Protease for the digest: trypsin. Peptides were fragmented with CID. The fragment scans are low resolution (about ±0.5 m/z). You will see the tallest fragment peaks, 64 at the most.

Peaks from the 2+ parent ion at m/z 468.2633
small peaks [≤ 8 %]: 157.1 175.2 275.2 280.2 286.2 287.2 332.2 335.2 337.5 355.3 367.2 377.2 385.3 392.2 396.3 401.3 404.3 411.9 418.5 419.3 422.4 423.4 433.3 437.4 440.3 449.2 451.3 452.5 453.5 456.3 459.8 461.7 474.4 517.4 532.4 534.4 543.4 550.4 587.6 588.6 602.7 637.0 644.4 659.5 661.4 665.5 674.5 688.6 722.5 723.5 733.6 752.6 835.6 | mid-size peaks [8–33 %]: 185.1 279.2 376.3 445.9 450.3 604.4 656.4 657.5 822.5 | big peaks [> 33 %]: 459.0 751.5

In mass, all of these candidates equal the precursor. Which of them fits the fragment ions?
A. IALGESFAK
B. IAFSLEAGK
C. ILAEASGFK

Choice B (IAFSLEAGK). The number of matched b and y ions is 7 for A, 13 for B and 3 for C.

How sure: 99%
Peak annotations: 404.3 [y4]; 517.4 [y5 +L]; 604.4 [y6 +S]; 751.5 [y7 +F]; 376.3 [y7^2+]; 822.5 [y8 +A]; 185.1 [b2 +IA]; 332.2 [b3 +F]; 419.3 [b4 +S]; 401.3 [b4-H2O]; 459.0 [precursor-H2O^2+]; 752.6 [y7 isotope]